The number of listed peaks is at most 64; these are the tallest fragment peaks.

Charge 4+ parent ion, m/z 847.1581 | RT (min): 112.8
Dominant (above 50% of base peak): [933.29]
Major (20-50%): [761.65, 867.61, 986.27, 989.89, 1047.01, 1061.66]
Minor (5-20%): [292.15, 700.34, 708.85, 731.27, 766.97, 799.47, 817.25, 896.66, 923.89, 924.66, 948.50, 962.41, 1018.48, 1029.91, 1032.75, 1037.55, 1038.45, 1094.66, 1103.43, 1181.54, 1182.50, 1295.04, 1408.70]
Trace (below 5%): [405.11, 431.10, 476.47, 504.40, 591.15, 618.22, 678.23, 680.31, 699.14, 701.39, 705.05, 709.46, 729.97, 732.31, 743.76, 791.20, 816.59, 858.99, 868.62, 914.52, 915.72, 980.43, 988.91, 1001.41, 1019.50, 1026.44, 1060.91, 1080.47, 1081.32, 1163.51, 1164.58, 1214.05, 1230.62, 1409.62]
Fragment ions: 431.10: y4 | 700.34: y6 | 799.47: y7 | 914.52: y8 | 708.85: y13 2+ | 817.25: y15 2+ | 867.61: y16 2+ | 933.29: y17 2+ | 989.89: y18 2+ | 1103.43: y20 2+ | 292.15: b2 | 405.11: b3 | 504.40: b4 | 618.22: b5 | 731.27: b6 | 1018.48: b9 | 1181.54: b10 | 1408.70: b12 | 761.65: b13 2+ | 948.50: b25 3+ | 986.27: b26 3+ | 1061.66: b28 3+ | 1001.41: b9-NH3 | 1163.51: b10-H2O | 1164.58: b10-NH3 | 701.39: y6 13C | 732.31: b6 13C | 1019.50: b9 13C | 1182.50: b10 13C | 1409.62: b12 13C
Best candidate: YQLVNIDDGYLNLMTTDGTTKDDVRLPEGE
Reliability: 0.99
Share of listed intensity explained: 68% | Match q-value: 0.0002 | Order taken from the database: Y1-Q2, D7-G9, L11-N12, T16-D17, G18-D22, P27-E28, G29-E30

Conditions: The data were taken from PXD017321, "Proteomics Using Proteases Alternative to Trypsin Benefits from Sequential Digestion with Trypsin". The sample originates from Schizosaccharomyces pombe OY26. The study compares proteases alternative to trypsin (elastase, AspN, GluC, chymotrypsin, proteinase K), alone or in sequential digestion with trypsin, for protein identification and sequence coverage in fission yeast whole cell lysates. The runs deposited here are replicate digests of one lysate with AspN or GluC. Recorded for this sample: strain: oy26; material: whole cell lysate; extract: in-gel digest with GluC. Peptides were generated by digestion with Glu-C. The spectra come from LTQ Orbitrap Elite, and fragmentation was by CID. Fragment masses are of low resolution, good to about 0.5 m/z.